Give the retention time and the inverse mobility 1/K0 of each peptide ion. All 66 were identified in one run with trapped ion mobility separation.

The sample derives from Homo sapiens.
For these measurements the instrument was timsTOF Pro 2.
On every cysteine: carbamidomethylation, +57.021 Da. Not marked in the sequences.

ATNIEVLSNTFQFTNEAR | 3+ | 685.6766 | 82.0 min | 0.951
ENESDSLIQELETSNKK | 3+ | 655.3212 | 63.7 min | 0.945
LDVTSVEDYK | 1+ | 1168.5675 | 58.0 min | 1.422
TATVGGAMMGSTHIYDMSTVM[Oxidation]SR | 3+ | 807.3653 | 66.6 min | 1.085
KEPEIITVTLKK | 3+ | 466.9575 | 49.8 min | 0.792
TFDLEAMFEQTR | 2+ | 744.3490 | 88.5 min | 1.020
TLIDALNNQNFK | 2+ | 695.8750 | 69.4 min | 1.004
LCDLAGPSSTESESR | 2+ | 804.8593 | 42.4 min | 1.051
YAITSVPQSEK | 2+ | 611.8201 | 44.4 min | 0.955
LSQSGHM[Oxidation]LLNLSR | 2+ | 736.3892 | 47.8 min | 1.077
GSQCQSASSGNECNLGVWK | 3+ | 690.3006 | 52.6 min | 0.903
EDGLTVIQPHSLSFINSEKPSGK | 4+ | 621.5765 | 70.0 min | 0.952
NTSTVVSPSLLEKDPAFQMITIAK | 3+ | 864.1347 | 92.8 min | 1.018
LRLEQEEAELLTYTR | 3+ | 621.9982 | 75.0 min | 0.909
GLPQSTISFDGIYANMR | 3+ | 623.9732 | 83.2 min | 0.917
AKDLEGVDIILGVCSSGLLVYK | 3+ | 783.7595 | 94.9 min | 0.959
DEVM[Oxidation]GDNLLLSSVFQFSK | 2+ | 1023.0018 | 101.1 min | 1.208
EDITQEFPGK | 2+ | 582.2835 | 54.2 min | 0.929
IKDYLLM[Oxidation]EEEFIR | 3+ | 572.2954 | 74.0 min | 0.889
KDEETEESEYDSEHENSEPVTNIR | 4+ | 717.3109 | 42.9 min | 0.955
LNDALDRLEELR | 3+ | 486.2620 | 66.8 min | 0.811
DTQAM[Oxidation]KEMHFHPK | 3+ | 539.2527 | 26.6 min | 0.820
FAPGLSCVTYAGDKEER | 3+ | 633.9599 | 55.8 min | 0.937
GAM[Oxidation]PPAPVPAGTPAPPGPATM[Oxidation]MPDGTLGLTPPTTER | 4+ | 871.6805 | 81.1 min | 1.114
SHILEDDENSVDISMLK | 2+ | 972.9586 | 68.6 min | 1.172
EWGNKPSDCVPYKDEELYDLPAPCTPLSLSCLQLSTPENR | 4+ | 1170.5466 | 91.3 min | 1.028
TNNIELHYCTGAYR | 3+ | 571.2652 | 49.0 min | 0.844
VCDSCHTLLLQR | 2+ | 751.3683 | 45.6 min | 1.045
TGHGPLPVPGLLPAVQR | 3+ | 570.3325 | 73.0 min | 0.889
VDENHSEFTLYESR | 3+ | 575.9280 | 52.9 min | 0.842
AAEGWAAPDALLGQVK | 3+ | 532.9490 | 79.7 min | 0.869
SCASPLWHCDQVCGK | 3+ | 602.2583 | 47.2 min | 0.908
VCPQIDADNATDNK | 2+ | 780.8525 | 39.0 min | 1.046
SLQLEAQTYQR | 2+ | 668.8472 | 49.5 min | 0.975
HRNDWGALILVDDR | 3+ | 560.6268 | 68.0 min | 0.838
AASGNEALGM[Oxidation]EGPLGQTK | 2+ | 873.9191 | 48.7 min | 1.085
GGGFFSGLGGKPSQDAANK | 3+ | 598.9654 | 54.0 min | 0.861
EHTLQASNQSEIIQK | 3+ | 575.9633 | 37.7 min | 0.831
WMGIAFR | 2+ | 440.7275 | 70.4 min | 0.809
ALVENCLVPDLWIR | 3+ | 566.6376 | 93.9 min | 0.867
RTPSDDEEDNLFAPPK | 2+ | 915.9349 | 54.9 min | 1.139
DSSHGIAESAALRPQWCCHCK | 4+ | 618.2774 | 48.6 min | 0.913
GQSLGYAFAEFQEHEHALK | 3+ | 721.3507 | 68.7 min | 0.978
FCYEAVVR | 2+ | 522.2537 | 55.2 min | 0.905
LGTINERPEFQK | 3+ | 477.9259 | 44.1 min | 0.835
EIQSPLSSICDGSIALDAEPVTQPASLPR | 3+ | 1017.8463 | 92.5 min | 1.201
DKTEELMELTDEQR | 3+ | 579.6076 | 59.9 min | 0.886
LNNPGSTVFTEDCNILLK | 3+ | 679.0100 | 80.6 min | 0.940
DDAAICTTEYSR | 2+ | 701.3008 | 44.1 min | 0.997
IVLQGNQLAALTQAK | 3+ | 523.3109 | 70.9 min | 0.870
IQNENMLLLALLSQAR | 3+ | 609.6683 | 101.1 min | 0.929
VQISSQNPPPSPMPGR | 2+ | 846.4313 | 51.2 min | 1.093
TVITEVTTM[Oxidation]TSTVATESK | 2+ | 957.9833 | 57.3 min | 1.148
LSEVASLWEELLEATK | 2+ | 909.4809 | 104.7 min | 1.152
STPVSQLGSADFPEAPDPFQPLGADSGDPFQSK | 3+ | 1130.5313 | 96.5 min | 1.077
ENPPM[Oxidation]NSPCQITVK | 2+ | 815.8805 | 42.8 min | 1.056
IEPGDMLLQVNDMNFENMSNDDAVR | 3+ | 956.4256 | 95.0 min | 1.042
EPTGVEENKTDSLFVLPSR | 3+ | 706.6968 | 68.8 min | 0.986
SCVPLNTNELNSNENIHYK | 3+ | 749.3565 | 57.4 min | 0.974
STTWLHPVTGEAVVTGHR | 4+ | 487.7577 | 56.7 min | 0.850
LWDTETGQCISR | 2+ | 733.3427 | 53.5 min | 1.018
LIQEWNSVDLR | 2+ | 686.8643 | 67.5 min | 0.992
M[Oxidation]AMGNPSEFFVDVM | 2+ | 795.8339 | 100.3 min | 1.037
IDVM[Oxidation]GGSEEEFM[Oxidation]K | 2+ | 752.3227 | 48.9 min | 1.023
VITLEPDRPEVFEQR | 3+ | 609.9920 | 63.6 min | 0.911
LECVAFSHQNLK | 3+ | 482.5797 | 46.1 min | 0.829